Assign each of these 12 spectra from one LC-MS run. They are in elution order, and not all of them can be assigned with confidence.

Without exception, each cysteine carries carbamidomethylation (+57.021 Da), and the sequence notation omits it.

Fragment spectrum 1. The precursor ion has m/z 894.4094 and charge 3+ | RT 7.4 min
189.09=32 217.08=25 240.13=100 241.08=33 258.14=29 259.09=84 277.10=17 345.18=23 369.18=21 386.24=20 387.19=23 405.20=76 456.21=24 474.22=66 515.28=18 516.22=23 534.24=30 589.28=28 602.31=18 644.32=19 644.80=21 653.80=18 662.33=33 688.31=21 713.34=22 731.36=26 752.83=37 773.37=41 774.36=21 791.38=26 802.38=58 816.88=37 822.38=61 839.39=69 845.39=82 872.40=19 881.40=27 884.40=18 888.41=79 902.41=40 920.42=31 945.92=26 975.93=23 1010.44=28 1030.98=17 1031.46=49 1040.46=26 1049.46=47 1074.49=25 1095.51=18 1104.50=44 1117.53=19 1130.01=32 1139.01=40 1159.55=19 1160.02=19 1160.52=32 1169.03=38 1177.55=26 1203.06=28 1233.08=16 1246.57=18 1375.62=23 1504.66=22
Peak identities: none made
First choice: no peptide assigned
Measured neutral mass: 2680.206 Da

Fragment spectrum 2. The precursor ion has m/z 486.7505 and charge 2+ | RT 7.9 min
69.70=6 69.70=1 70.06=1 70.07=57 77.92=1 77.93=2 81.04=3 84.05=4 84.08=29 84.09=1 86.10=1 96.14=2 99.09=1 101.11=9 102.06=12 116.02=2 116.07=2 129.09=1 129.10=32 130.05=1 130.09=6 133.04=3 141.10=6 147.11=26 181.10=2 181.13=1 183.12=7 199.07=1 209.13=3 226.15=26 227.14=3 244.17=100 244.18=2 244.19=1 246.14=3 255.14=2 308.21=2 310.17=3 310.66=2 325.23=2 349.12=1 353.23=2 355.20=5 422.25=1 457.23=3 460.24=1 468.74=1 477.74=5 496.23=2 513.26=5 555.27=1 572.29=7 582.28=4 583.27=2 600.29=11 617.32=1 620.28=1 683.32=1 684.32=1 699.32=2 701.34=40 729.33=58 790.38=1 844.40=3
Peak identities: 147.11 (y1), 244.17 (y2), 460.24 (y4), 620.28 (y5), 790.38 (y7), 183.12 (b1), 353.23 (b3), 513.26 (b4), 600.29 (b5), 729.33 (b6), 129.10 (y1-18), 130.09 (y1-17), 226.15 (y2-18), 227.14 (y2-17), 355.20 (y3-18), 496.23 (b4-17), 582.28 (b5-18), 583.27 (b5-17), 325.23 (a3), 572.29 (a5), 701.34 (a6), 477.74 (p-18(2+)), 70.07 (imm(P)), 84.05 (imm(E-18)), 84.08 (imm(K-17)), 86.10 (imm(L/I)), 101.11 (imm(K)), 102.06 (imm(E)), 133.04 (imm(C(cam)))
First choice: [Delta:H(2)C(2)]-RGICSEPK
Match confidence: 85%
Measured neutral mass: 971.486 Da

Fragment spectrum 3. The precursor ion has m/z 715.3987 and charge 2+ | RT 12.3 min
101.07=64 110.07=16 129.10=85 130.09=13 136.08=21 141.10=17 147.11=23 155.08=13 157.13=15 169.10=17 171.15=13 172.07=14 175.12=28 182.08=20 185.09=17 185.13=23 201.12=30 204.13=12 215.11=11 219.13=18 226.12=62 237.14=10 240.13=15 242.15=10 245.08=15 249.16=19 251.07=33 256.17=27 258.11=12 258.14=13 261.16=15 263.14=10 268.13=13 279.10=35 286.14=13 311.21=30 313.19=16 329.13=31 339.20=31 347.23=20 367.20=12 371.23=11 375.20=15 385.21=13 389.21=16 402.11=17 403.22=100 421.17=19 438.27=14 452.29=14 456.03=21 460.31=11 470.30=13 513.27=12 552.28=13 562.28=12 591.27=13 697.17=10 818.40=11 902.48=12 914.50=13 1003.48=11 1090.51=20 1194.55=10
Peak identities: 147.11 (y1), 261.16 (y2), 375.20 (y4), 914.50 (y9), 258.14 (b2), 129.10 (y1-18), 130.09 (y1-17), 240.13 (b2-18), 101.07 (imm(Q))
First choice: KEGSLGIQIQGGNK at M+1
Match confidence: 80%
Measured neutral mass: 1428.783 Da (M+1 peak)

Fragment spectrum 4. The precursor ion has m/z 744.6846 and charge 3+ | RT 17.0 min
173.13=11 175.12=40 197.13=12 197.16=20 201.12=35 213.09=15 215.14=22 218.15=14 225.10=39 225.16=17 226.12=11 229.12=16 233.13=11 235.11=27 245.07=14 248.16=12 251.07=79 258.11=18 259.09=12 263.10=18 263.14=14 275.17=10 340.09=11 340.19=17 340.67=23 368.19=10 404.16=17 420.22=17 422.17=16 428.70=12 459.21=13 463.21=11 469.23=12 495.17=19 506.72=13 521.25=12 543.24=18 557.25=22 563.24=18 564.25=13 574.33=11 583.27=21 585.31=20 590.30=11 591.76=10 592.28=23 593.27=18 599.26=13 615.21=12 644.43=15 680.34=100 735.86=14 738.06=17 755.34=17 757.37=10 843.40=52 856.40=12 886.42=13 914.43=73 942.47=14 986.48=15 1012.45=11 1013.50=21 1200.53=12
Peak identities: 175.12 (y1), 420.22 (y4), 680.34 (y6), 340.67 (y6(2+)), 843.40 (y7), 914.43 (y8), 1013.50 (y9), 225.10 (b2), 521.25 (b5), 592.28 (b6), 755.34 (b7), 856.40 (b8), 428.70 (b8(2+)), 463.21 (b9-18(2+)), 1012.45 (b10-18), 506.72 (b10-18(2+)), 1200.53 (b12-18), 368.19 (int PAQA)
First choice: SHPAQAYTSSSTVAYPYSSAR at M+1
Match confidence: 99%
Molecular formula: C97H143N27O34
Measured neutral mass: 2231.032 Da (M+1 peak)

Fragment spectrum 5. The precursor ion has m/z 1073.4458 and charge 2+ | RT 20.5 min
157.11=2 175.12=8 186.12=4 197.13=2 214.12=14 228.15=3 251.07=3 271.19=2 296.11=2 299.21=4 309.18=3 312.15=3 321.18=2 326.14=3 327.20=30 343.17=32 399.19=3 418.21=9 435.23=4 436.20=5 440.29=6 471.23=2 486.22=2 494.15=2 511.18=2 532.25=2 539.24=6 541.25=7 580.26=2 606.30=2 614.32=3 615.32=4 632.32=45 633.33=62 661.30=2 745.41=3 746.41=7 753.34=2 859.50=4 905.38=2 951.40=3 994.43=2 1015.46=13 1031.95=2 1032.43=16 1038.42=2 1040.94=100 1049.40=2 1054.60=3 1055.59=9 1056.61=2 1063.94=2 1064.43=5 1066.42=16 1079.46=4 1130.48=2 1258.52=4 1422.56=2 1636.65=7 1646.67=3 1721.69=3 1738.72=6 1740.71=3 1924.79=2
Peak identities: 175.12 (y1), 435.23 (y3), 606.30 (y5), 1079.46 (y8), 228.15 (b2), 343.17 (b3), 471.23 (b4), 951.40 (b8), 1066.42 (b9), 157.11 (y1-18), 418.21 (y3-17), 532.25 (y4-17), 1015.46 (y8-64), 1130.48 (y9-64), 1738.72 (y14-64), 326.14 (b3-17), 1049.40 (b9-17), 1040.94 (p-64(2+)), 1063.94 (p-18(2+)), 1064.43 (p-17(2+))
First choice: RADQGMYEDM[Oxidation]YYGNPYR at M+1
Match confidence: 99%
Molecular formula: C92H129N25O31S2
Measured neutral mass: 2144.877 Da (M+1 peak)

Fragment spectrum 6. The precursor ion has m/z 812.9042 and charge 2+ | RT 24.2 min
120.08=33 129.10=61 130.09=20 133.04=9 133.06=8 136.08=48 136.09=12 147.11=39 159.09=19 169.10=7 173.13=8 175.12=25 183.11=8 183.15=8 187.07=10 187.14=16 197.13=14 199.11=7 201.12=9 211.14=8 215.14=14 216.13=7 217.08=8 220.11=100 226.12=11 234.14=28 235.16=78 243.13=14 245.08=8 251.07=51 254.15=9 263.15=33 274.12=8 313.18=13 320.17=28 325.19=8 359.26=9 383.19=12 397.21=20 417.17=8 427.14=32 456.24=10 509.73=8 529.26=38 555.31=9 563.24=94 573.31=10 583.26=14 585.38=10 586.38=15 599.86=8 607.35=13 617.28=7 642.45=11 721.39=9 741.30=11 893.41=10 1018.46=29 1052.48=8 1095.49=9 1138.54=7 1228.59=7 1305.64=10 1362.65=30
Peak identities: 147.11 (y1), 234.14 (y2), 397.21 (y3), 607.35 (y5), 721.39 (y6), 1052.48 (y9), 1305.64 (y12), 1362.65 (y13), 263.15 (b2), 320.17 (b3), 573.31 (b6), 1018.46 (b10), 509.73 (b10(2+)), 1228.59 (b12), 129.10 (y1-18), 130.09 (y1-17), 216.13 (y2-18), 235.16 (a2), 254.15 (int PGV), 325.19 (int NPL), 136.08 (imm(Y))
First choice: [Delta:H(2)C(2)]-VHGPGVDTDNPLYSK
Match confidence: 85%
Measured neutral mass: 1623.794 Da

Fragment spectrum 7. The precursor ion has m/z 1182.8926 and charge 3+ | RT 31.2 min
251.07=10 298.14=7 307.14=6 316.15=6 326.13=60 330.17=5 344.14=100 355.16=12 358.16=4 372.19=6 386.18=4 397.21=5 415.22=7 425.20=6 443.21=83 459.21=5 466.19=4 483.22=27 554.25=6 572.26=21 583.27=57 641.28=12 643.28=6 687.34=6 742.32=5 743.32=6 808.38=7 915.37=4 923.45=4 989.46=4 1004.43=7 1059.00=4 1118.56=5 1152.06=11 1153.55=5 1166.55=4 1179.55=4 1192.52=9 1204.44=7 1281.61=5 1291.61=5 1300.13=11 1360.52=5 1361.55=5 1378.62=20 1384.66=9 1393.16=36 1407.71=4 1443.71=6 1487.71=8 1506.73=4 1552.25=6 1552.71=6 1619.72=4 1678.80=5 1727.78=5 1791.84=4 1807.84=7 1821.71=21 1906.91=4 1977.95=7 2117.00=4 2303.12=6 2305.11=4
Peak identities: none made
First choice: no reliable match
Measured neutral mass: 3545.656 Da

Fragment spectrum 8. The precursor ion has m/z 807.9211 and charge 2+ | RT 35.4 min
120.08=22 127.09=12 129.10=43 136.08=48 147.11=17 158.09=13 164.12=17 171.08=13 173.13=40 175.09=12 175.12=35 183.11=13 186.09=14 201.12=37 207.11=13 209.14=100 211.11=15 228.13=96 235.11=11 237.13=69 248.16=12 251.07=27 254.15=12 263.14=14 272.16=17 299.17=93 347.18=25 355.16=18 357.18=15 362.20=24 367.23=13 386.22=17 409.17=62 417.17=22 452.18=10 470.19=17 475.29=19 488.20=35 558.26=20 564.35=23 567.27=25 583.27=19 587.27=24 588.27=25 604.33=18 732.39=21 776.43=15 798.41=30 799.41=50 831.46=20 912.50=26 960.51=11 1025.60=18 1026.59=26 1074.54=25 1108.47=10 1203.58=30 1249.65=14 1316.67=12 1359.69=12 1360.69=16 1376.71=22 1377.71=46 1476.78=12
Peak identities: none made
First choice: unidentified
Measured neutral mass: 1613.828 Da

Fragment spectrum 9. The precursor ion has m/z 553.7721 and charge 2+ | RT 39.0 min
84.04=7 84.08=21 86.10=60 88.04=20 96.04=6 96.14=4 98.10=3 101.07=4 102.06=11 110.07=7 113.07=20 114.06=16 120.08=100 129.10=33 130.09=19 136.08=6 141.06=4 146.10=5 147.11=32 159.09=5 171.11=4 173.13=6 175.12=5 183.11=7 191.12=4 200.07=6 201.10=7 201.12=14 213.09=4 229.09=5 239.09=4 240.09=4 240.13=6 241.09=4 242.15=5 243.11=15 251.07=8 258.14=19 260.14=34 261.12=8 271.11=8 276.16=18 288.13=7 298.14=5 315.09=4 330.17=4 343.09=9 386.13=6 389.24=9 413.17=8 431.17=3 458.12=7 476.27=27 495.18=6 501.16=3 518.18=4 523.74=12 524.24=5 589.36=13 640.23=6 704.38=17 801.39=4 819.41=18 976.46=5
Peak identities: 147.11 (y1), 276.16 (y2), 389.24 (y3), 476.27 (y4), 589.36 (y5), 704.38 (y6), 819.41 (y7), 141.06 (b1), 288.13 (b2), 518.18 (b4), 129.10 (y1-18), 130.09 (y1-17), 258.14 (y2-18), 271.11 (b2-17), 386.13 (b3-17), 501.16 (b4-17), 113.07 (a1), 260.14 (a2), 173.13 (int IS-28), 183.11 (int IS-18), 201.12 (int IS), 330.17 (int SIE), 84.04 (imm(E-18)), 84.08 (imm(K-17)), 86.10 (imm(L/I)), 88.04 (imm(D)), 102.06 (imm(E)), 120.08 (imm(F))
First choice: [Delta:H(2)C(2)]-NFDDISIEK
Match confidence: 70%
Measured neutral mass: 1105.530 Da

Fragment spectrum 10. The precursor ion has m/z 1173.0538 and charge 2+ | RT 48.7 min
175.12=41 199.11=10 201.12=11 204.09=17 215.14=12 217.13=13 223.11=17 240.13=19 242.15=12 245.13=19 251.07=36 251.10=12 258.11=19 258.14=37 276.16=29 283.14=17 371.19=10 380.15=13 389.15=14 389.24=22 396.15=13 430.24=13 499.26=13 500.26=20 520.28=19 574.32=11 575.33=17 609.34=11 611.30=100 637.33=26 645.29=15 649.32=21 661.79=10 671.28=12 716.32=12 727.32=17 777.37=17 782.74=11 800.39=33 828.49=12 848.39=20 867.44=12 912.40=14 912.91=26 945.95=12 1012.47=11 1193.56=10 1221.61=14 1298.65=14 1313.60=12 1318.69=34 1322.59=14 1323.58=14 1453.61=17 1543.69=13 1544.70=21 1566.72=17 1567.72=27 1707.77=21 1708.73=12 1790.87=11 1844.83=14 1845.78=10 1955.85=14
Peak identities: 276.16 (y2), 389.24 (y3), 520.28 (y4), 649.32 (y5), 777.37 (y6), 1313.60 (y10), 1543.69 (y12), 500.26 (b4), 637.33 (b5), 800.39 (b6), 1193.56 (b9), 1322.59 (b10), 661.79 (b10(2+)), 1453.61 (b11), 727.32 (b11(2+)), 1566.72 (b12), 912.40 (b14(2+)), 258.14 (y2-18), 1955.85 (y15-17), 1012.47 (b8-18), 609.34 (a5), 371.19 (int IQE), 389.15 (int QEM), 396.15 (int EEH), 1544.70 (y12 M+1), 1567.72 (b12 M+1)
First choice: LKEEHYTEYEMIQEMIEK at M+2
Match confidence: 99%
Molecular formula: C103H159N23O35S2
Measured neutral mass: 2344.093 Da (M+2 peak)

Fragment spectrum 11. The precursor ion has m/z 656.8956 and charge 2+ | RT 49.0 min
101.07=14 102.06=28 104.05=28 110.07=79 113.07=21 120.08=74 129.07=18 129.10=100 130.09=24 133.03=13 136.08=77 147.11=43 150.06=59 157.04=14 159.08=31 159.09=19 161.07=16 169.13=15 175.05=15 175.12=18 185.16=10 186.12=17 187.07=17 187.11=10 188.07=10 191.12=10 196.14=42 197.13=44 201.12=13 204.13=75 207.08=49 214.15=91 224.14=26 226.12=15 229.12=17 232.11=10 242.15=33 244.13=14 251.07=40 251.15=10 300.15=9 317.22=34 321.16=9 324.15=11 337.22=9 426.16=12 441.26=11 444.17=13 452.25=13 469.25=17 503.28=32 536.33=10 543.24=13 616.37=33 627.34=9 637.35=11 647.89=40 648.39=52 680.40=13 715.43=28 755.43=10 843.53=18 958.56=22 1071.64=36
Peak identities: 147.11 (y1), 204.13 (y2), 317.22 (y3), 503.28 (y5), 616.37 (y6), 715.43 (y7), 843.53 (y8), 958.56 (y9), 1071.64 (y10), 536.33 (y10(2+)), 242.15 (b2), 129.10 (y1-18), 130.09 (y1-17), 186.12 (y2-18), 187.11 (y2-17), 224.14 (b2-18), 337.22 (b3-18), 452.25 (b4-18), 680.40 (b6-17), 101.07 (a1), 214.15 (a2), 647.89 (p-18(2+)), 648.39 (p-17(2+)), 300.15 (int LGE), 102.06 (imm(E))
First choice: QILDKVLGELGK
Match confidence: 99%
Molecular formula: C59H105N15O18
Measured neutral mass: 1311.777 Da
Specificity: one end was not made by the enzyme

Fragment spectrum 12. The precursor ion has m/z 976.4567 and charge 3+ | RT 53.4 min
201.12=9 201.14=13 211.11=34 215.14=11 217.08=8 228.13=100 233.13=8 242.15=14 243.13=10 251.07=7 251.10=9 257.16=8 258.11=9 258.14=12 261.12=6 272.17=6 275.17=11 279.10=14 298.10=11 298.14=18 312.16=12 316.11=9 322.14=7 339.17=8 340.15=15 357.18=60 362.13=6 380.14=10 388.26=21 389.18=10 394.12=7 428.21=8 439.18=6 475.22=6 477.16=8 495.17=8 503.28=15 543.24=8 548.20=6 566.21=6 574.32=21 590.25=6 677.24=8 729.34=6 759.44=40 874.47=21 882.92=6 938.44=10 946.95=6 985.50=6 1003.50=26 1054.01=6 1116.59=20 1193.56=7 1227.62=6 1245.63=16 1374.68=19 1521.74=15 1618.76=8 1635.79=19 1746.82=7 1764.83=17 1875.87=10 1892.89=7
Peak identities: 275.17 (y2), 388.26 (y3), 503.28 (y4), 574.32 (y5), 759.44 (y7), 874.47 (y8), 1003.50 (y9), 1245.63 (y11), 1374.68 (y12), 1521.74 (y13), 1635.79 (y14), 1764.83 (y15), 882.92 (y15(2+)), 1892.89 (y16), 946.95 (y16(2+)), 1054.01 (y18(2+)), 228.13 (b2), 357.18 (b3), 428.21 (b4), 543.24 (b5), 257.16 (y2-18), 258.14 (y2-17), 985.50 (y9-18), 1227.62 (y11-18), 1618.76 (y14-17), 1746.82 (y15-18), 1875.87 (y16-17), 938.44 (y16-17(2+)), 211.11 (b2-17), 339.17 (b3-18), 340.15 (b3-17), 215.14 (int TL), 217.08 (int DT), 242.15 (int LQ), 243.13 (int LE), 251.10 (int DY-28), 258.11 (int QE), 279.10 (int DY), 298.10 (int EAD-18), 316.11 (int EAD), 362.13 (int YDT-18), 380.14 (int YDT), 394.12 (int DYD), 495.17 (int DYDT)
First choice: NLEADYDTLQENFEE[Methyl]VEDGKADIQK
Match confidence: 45%
Lower-ranked matches: NLEADYDTLQENFEEVE[Methyl]DGKADIQK - 10%
Measured neutral mass: 2926.348 Da

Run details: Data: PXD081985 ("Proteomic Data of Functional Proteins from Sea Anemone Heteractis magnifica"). Proteins of the sea anemone Heteractis magnifica tentacle and column were profiled by integrating transcriptome and shotgun proteomics to catalogue venom and functional protein families. This deposit holds tissue proteome runs; the tissues were compared descriptively. The sample: organism: Heteractis magnifica; material: tentacle tissue. The protease used was trypsin. MS instrument: Q Exactive | fragmentation: HCD.